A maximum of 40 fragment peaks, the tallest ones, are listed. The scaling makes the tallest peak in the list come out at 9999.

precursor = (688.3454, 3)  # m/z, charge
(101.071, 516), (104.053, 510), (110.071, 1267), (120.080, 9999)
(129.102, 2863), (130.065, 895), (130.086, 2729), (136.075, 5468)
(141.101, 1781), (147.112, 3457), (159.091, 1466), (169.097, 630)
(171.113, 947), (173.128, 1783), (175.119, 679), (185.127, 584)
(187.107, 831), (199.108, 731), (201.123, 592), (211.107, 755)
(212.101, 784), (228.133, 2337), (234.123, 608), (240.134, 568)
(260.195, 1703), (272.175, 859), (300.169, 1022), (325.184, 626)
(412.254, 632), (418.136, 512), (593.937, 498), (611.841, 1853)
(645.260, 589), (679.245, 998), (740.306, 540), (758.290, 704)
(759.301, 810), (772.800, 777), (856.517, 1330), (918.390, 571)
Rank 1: VQC(cam)EQNFSDVNANLALLK 90%
Modified residues: carbamidomethylation on C3
Elemental formula: C88H143N25O30S
Calculated monoisotopic mass: 2062.0153 Da
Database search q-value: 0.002
From protein: PCI domain-containing protein (DASC09_000900, A0AAV5QEC5)
Protein positions: 40-57
Peak assignments:
mz,ion
101.071,immonium Q
120.080,immonium F
129.102,y1-H2O
130.086,y1-NH3
147.112,y1
185.127,internal LA
211.107,b2-NH3
228.133,b2
260.195,y2
412.254,internal NLAL
418.136,internal QC(cam)E
645.260,b5
759.301,b6
856.517,y8

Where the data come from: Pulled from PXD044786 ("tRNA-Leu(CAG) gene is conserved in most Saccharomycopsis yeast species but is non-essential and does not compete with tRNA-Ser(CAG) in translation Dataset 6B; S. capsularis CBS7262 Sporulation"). Sample: Saccharomycopsis capsularis. Cells scraped from YM agar after 24 days at 25°C; PreOmics iST lysis and LysC/trypsin digestion, with or without iST pseudo-fractionation; nanoLC C18 with 60 or 180 min gradient; Q Exactive DDA top-12 HCD. Peptides were generated by digestion with trypsin. Spectra were acquired on Q Exactive. Processing: isotope clusters collapsed and converted to charge 1; other peaks left as measured.